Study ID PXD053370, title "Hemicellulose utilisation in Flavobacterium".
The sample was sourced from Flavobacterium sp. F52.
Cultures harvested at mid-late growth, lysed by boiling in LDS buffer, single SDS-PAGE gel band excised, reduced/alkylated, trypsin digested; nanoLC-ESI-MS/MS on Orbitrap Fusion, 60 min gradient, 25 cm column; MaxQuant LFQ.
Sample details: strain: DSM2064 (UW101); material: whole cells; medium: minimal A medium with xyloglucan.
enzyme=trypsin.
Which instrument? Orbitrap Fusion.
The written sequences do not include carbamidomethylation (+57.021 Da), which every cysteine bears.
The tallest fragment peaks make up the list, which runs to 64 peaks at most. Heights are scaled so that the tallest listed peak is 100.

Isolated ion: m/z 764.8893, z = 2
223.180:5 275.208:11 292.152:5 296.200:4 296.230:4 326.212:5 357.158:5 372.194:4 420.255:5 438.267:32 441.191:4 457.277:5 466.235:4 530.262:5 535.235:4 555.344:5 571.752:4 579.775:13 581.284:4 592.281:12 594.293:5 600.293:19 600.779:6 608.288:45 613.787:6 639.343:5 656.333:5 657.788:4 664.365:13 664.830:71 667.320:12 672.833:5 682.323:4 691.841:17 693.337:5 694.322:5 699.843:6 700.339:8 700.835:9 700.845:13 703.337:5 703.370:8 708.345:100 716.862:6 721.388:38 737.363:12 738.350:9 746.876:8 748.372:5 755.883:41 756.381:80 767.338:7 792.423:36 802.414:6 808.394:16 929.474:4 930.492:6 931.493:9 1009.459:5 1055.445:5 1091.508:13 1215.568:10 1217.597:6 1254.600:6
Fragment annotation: y(2) 275.208; y(3) 438.267; y(5) 664.365; y(6) 721.388; y(7) 792.423; y(8) 929.474; y(10)²⁺ 579.775; y(11) 1215.568; y(11)²⁺ 608.288; y(12)²⁺ 664.830; y(13)²⁺ 708.345; b(6) 600.293; b(7) 737.363; b(8) 808.394; b(11) 1091.508; b(12) 1254.600; b(13)²⁺ 691.841; y(6)-H2O 703.370; y(12)-NH3²⁺ 656.333; y(13)-NH3²⁺ 699.843; b(3)-H2O 296.200; parent-H2O²⁺ 755.883; parent-NH3²⁺ 756.381; y(13)-NH3²⁺ M+1 700.339; y(13)-NH3²⁺ M+2 700.835; y(13)-NH3²⁺ M+2 700.845
Sequences that fit:
1. ISIGNDHAGPEYKK (prob. 0.99)
Modified residues: none | Chemical formula: C67H105N19O22 | Precursor mass error: -2.7 ppm | Share of listed intensity explained: 75% | Bonds covered: 11 of 13 | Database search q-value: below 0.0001 | Residues whose order the peaks leave open: N5-D6, P10-E11